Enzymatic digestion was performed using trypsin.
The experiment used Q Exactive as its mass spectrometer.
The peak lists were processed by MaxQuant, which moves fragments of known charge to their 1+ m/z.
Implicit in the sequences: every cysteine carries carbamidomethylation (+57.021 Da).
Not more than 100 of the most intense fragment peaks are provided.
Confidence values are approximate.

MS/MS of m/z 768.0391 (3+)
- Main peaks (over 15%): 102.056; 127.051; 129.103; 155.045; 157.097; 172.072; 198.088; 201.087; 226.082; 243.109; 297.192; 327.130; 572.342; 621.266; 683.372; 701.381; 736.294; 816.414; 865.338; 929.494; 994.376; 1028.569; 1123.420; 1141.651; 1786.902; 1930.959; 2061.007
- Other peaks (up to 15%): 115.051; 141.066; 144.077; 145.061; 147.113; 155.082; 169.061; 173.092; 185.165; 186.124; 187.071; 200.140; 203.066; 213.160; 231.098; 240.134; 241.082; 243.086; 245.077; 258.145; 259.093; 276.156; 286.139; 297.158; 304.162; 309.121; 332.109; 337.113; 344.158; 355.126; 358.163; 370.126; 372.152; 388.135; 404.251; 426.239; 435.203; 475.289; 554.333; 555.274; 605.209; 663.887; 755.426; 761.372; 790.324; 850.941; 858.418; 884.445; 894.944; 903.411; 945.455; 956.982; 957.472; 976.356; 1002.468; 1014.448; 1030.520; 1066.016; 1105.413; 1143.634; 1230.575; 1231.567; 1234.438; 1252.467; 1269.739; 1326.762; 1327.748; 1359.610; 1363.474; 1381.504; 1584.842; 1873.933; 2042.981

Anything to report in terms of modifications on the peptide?
Modifications to report: none.

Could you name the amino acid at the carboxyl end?
It is lysine (K).

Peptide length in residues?
The peptide is 22 residues long.

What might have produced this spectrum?
* GNAEGSSDEEGKLVIDEPAKEK, confident

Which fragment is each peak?
172.07  b2
129.10  y1-H2O
1930.96  y18
572.34  y5
929.49  y8
243.11  b3
816.41  y7
1028.57  y9
1141.65  y10
127.05  int(GS-H2O)
155.05  b2-NH3
701.38  y6
102.06  imm. E
1786.90  y16
297.19  int(PAK)
683.37  y6-H2O
201.09  int(AE)
226.08  b3-NH3
259.09  int(EE)
241.08  int(EE-H2O)
404.25  y3
1873.93  y17
1326.76  y12
426.24  int(EPAK)
186.12  int(GK)
1066.02  y20 2+
1584.84  y14
173.09  int(AE-CO)
1030.52  y19 2+
276.16  y2
355.13  b4-NH3
2042.98  y19-NH3
147.11  y1
200.14  int(AK)
258.15  y2-H2O
957.47  y18-NH3 2+
185.17  int(LV-CO)
976.36  b10
245.08  int(DE)
231.10  int(EE-CO)
144.08  a2
1269.74  y11
169.06  int(EG-H2O)
344.16  a4
372.15  b4
187.07  int(EG)
332.11  int(SDE)
213.16  int(LV)
956.98  y18-H2O 2+
145.06  int(GS)
663.89  y12 2+
554.33  y5-H2O
475.29  y4
358.16  int(IDE)
203.07  int(SD)

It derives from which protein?
Hepatoma-derived growth factor (HDGF, P51858), residues 127 to 148.

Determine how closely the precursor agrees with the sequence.
Theoretical m/z = 768.0397, thus error = -0.8 ppm.